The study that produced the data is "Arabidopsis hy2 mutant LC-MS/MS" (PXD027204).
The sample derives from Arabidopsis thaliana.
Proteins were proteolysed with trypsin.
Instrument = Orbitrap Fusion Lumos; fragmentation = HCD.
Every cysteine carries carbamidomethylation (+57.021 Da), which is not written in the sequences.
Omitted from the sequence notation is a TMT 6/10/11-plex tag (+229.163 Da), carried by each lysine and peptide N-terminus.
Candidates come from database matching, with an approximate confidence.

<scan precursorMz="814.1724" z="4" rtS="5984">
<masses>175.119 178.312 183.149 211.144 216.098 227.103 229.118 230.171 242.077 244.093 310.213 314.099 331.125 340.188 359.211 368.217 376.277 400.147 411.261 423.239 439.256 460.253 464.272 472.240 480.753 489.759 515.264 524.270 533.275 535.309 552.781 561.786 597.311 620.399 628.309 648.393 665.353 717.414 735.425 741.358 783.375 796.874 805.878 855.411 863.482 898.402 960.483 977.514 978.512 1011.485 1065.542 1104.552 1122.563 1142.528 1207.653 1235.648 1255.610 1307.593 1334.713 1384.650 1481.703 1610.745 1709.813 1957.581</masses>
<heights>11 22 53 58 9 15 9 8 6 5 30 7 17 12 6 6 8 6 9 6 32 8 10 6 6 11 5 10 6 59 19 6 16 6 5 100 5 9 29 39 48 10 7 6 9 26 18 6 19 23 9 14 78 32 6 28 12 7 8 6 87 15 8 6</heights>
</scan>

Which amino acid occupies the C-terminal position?
R, that is, arginine.

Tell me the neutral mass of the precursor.
3252.660 Da, from (m/z − 1.00728) × 4.

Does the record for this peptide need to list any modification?
The answer is no.

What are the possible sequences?
YAAISQDSGLVPIVEPEIMLDGEHGIDR
Conf.: 99%

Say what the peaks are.
175.119 y1; 183.149 int(PI-CO); 211.144 int(PI); 216.098 int(SQ); 227.103 int(EP); 229.118 int(VE); 230.171 tag ion; 244.093 int(QD); 310.213 int(LVP); 331.125 int(SQD); 340.188 int(PEI); 439.256 int(PIVE); 460.253 y4; 464.272 b2; 535.309 b3; 597.311 y5; 620.399 a4; 628.309 y11^2; 648.393 b4; 665.353 int(PIVEPE); 717.414 b5-H2O; 735.425 b5; 741.358 y13^2; 783.375 y7; 796.874 y14-H2O^2; 805.878 y14^2; 855.411 y15^2; 863.482 b6; 898.402 y8; 960.483 y17^2; 978.512 b7; 1011.485 y9; 1065.542 b8; 1104.552 b9-H2O; 1122.563 b9; 1142.528 y10; 1207.653 a10; 1235.648 b10; 1255.610 y11; 1334.713 b11; 1384.650 y12; 1481.703 y13; 1610.745 y14; 1709.813 y15

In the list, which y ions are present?
y1, y4, y5, y7, y8, y9, y10, y11, y12, y13, y14, y15 and y17.

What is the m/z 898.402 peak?
Peak at m/z 898.402, assigned y8: the last 8 residues (DGEHGIDR), charge 1+.